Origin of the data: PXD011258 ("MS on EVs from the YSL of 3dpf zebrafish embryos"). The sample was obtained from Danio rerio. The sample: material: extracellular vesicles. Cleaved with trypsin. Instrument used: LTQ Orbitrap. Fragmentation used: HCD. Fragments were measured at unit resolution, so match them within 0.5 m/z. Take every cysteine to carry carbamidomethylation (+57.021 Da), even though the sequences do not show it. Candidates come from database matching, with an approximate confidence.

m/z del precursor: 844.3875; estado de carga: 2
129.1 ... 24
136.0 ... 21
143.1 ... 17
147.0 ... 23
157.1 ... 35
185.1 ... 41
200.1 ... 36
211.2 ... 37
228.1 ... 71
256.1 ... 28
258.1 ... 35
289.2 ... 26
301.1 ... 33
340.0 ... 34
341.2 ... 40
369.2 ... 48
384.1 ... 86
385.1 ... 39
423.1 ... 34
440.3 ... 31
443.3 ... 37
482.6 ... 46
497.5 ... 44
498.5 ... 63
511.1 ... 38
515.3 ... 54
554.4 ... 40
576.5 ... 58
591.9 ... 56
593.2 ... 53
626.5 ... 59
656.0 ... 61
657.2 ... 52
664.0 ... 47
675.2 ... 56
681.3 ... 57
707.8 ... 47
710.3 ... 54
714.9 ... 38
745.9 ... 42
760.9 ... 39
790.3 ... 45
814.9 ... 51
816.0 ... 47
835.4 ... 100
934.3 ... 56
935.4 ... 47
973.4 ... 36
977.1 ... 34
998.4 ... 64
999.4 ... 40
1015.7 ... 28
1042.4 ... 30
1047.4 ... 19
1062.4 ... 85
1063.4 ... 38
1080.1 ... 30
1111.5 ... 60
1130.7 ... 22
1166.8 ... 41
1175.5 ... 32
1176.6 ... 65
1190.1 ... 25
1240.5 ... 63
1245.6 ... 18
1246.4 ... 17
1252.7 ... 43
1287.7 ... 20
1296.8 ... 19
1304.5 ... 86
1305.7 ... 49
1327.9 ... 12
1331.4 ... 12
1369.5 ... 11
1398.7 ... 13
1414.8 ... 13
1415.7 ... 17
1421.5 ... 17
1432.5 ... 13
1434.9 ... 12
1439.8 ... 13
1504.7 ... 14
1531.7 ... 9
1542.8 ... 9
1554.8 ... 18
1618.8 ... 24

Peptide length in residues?
Peptide length = 14 residues.

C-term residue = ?
Lysine [K].

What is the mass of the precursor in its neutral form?
Result 1686.760 Da; calc: (m/z − 1.00728) × 2.

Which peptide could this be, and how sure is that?
GVVQELYNQM[+15.9949]SM[+15.9949]EK
Confidence: 0.99

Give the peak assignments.
y1: 147.0
y3: 423.1
y8: 1062.4
y9: 1175.5
y10: 1304.5
y11: 1432.5
y12: 1531.7
b2: 157.1
b3: 256.1
b4: 384.1
b6: 626.5
a3: 228.1
a2 or y1-18: 129.1
precursor-18(2+): 835.4
Imm-Y: 136.0
y8 isotope: 1063.4
y10 isotope: 1305.7

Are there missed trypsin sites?
No missed sites.